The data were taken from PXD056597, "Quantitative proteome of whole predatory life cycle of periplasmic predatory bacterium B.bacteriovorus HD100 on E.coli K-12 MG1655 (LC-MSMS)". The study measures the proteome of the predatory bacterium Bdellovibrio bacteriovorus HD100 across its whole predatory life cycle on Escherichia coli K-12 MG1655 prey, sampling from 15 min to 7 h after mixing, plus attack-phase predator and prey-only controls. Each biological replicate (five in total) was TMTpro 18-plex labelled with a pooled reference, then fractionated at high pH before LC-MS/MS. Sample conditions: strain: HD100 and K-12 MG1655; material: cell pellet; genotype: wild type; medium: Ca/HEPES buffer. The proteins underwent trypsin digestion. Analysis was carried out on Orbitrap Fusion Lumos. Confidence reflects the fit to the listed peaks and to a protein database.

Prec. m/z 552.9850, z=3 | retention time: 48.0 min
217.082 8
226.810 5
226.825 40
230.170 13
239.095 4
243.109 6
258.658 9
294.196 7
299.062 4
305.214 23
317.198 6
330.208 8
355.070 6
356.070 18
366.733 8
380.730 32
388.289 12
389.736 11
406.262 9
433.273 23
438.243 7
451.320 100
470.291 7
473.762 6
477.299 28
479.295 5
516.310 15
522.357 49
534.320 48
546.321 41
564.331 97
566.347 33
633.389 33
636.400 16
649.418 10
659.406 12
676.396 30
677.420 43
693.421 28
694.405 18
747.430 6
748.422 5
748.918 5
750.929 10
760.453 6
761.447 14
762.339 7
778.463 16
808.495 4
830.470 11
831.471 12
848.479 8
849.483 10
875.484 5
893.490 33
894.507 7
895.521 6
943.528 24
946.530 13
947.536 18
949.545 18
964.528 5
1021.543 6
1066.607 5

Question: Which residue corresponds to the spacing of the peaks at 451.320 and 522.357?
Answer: That is a gap of 71.037, so it matches alanine (A) (residue mass 71.037).

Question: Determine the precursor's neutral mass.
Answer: It comes to 1655.933 Da, via (m/z − 1.00728) × 3.

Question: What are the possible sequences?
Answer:
* (tmtpro)-TASLTDAGNAK(tmtpro): near certain

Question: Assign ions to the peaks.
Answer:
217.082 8 internal-TD
226.810 5 ?
226.825 40 ?
230.170 13 ?
239.095 4 ?
243.109 6 internal-AGN
258.658 9 ?
294.196 7 ?
299.062 4 ?
305.214 23 cleaved tag
317.198 6 ?
330.208 8 ?
355.070 6 ?
356.070 18 ?
366.733 8 ?
380.730 32 ?
388.289 12 ?
389.736 11 ?
406.262 9 b1
433.273 23 ?
438.243 7 ?
451.320 100 y1
470.291 7 ?
473.762 6 ?
477.299 28 b2
479.295 5 ?
516.310 15 ?
522.357 49 y2
534.320 48 ?
546.321 41 b3-H2O
564.331 97 b3
566.347 33 ?
633.389 33 ?
636.400 16 y3
649.418 10 a4
659.406 12 b4-H2O
676.396 30 y4-NH3
677.420 43 b4
693.421 28 y4
694.405 18 ?
747.430 6 y5-NH3
748.422 5 ?
748.918 5 ?
750.929 10 ?
760.453 6 b5-H2O
761.447 14 ?
762.339 7 ?
778.463 16 b5
808.495 4 ?
830.470 11 ?
831.471 12 ?
848.479 8 ?
849.483 10 ?
875.484 5 b6-H2O
893.490 33 b6
894.507 7 ?
895.521 6 ?
943.528 24 ?
946.530 13 ?
947.536 18 ?
949.545 18 ?
964.528 5 b7
1021.543 6 b8
1066.607 5 ?

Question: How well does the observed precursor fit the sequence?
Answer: The calculated m/z is 552.9853, so the error is -0.5 ppm.

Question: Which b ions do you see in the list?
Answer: b1, b2, b3, b4, b5, b6, b7 and b8.

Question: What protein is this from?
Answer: Protein translocase subunit SecA (secA, Q6MR29), residues 260 to 270.

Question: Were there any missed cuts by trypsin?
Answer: No missed cleavages.